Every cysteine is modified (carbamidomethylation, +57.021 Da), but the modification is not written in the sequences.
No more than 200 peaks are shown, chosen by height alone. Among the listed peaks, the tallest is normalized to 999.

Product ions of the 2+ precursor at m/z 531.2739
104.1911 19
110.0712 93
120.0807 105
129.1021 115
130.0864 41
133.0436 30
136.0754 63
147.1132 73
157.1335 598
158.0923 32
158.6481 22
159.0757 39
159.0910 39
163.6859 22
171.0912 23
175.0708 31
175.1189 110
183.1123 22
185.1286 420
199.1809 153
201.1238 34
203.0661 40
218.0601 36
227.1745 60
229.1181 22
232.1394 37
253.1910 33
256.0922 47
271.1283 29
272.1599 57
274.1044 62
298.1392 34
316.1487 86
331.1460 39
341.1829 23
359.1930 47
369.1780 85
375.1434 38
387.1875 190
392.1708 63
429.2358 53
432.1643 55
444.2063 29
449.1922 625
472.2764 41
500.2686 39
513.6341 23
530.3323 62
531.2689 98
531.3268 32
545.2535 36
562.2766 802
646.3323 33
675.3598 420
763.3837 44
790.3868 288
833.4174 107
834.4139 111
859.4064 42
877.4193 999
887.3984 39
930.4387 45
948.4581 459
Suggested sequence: LASDILGCGR (very high, 99%)
Modifications: only the fixed ones; Mass error: -0.3 ppm; Intensity explained: 83%; Backbone bonds with an ion: 9 of 9; Precursor neutral mass: 1060.533 Da
Fragment matches: 175.1189 is y1; 232.1394 is y2; 392.1708 is y3; 449.1922 is y4; 562.2766 is y5; 675.3598 is y6; 790.3868 is y7; 877.4193 is y8; 948.4581 is y9; 185.1286 is b2; 272.1599 is b3; 387.1875 is b4; 500.2686 is b5; 158.0923 is y1-NH3; 375.1434 is y3-NH3; 432.1643 is y4-NH3; 545.2535 is y5-NH3; 859.4064 is y8-H2O; 930.4387 is y9-H2O; 369.1780 is b4-H2O; 157.1335 is a2; 359.1930 is a4; 472.2764 is a5; 159.0757 is int(AS); 175.0708 is int(SD-CO); 199.1809 is int(IL-CO); 201.1238 is int(DI-CO); 203.0661 is int(SD); 218.0601 is int(GC); 227.1745 is int(IL); 229.1181 is int(DI); 256.0922 is int(ASD-H2O); 274.1044 is int(ASD); 298.1392 is int(SDI-H2O); 316.1487 is int(SDI); 331.1460 is int(LGC); 429.2358 is int(SDIL); 133.0436 is imm. C(cam)

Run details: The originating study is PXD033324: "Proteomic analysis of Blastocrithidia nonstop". Experimental condition: organism: Blastocrithidia nonstop; strain: p57; material: cells; extract: tryptic peptides (FASP). Peptides were produced with trypsin as the protease. Tandem mass spectra were obtained on LTQ Orbitrap Elite by means of HCD fragmentation.